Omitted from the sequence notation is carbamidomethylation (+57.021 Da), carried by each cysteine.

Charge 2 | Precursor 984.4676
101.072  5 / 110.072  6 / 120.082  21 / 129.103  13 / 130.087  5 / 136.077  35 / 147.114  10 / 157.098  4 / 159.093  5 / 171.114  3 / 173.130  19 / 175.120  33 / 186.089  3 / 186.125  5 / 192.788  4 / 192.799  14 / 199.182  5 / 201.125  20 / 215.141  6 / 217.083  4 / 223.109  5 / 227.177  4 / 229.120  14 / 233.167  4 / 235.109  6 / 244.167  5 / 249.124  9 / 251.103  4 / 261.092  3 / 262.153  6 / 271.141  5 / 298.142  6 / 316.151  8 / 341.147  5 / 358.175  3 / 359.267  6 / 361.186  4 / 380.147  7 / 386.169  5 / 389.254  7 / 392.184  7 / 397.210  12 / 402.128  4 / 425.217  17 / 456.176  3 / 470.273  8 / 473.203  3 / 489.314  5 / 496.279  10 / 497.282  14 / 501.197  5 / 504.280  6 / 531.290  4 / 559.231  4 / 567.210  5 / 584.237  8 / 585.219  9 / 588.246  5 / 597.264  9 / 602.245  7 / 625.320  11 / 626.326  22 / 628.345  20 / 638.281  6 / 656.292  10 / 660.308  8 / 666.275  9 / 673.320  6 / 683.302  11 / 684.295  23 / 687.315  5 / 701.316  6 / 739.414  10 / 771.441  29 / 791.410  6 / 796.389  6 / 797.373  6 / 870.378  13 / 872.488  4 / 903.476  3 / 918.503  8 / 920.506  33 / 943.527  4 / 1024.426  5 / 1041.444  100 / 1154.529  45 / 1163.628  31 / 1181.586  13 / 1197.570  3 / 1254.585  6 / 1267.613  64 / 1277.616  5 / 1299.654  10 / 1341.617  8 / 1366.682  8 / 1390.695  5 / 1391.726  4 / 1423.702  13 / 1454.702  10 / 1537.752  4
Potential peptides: {"SLDDNGVLIGNWSGDYSR": "99%"}
Error: +9.4 ppm | Protein's organism: Homo sapiens
Fragment matches: 129.103 = GV-CO internal | 136.077 = immonium Y | 157.098 = GV internal | 159.093 = immonium W | 171.114 = IG internal | 173.130 = a2 | 175.120 = y1 | 199.182 = LI-CO internal | 201.125 = b2 | 223.109 = YS-CO internal | 227.177 = LI internal | 229.120 = LD internal | 251.103 = YS internal | 262.153 = y2 | 271.141 = NGV internal | 298.142 = b3-H2O | 316.151 = b3 | 386.169 = DNGV internal | 402.128 = DDNG internal | 425.217 = y3 | 584.237 = b6-H2O | 585.219 = b6-NH3 | 597.264 = y5 | 602.245 = b6 | 673.320 = a7 | 683.302 = b7-H2O | 684.295 = y6 | 701.316 = b7 | 796.389 = b8-H2O | 797.373 = b8-NH3 | 870.378 = y7 | 1024.426 = y9-NH3 | 1041.444 = y9 | 1154.529 = y10 | 1267.613 = y11 | 1366.682 = y12 | 1423.702 = y13 | 1537.752 = y14

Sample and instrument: The sample derives from Homo sapiens. Recorded for this sample: material: saliva; clinical group: healthy. Peptides were fragmented with HCD.